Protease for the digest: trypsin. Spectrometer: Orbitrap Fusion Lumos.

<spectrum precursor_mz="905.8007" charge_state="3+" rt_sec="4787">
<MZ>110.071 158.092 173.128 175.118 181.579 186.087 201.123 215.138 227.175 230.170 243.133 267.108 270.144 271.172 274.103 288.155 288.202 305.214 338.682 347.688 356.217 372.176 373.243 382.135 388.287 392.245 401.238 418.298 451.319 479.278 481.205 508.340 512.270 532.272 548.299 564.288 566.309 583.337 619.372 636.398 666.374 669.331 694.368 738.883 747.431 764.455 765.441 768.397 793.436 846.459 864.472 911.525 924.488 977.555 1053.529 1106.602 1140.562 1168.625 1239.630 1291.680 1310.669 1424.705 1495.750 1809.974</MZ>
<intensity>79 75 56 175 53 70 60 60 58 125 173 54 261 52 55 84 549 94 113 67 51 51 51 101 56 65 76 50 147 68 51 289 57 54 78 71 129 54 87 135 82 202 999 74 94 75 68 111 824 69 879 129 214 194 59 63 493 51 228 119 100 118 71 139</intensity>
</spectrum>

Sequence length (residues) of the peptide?
Number of residues: 23.

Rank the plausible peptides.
{"(+304.21)-SSSQVALENANAVSEGVVHEDLR": 0.99}

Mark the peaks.
- immonium H, 110.071
- y1-NH3, 158.092
- y1, 175.118
- int NA, 186.087
- int LE-CO, 215.138
- int LE, 243.133
- int HE, 267.108
- int SEG, 274.103
- y2, 288.202
- intact tag, 305.214
- int HED, 382.135
- b1, 392.245
- b2, 479.278
- int VHED, 481.205
- y4, 532.272
- b3-H2O, 548.299
- b3, 566.309
- a4, 666.374
- y5, 669.331
- b4, 694.368
- a5, 765.441
- y6, 768.397
- b5, 793.436
- b6-H2O, 846.459
- b6, 864.472
- y8, 924.488
- b7, 977.555
- y9, 1053.529
- b8, 1106.602
- y10, 1140.562
- y11, 1239.630
- b10, 1291.680
- y12, 1310.669
- y13, 1424.705
- y14, 1495.750

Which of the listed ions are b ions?
b1, b2, b3, b4, b5, b6, b7, b8 and b10.

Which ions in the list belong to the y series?
y1, y2, y4, y5, y6, y8, y9, y10, y11, y12, y13 and y14.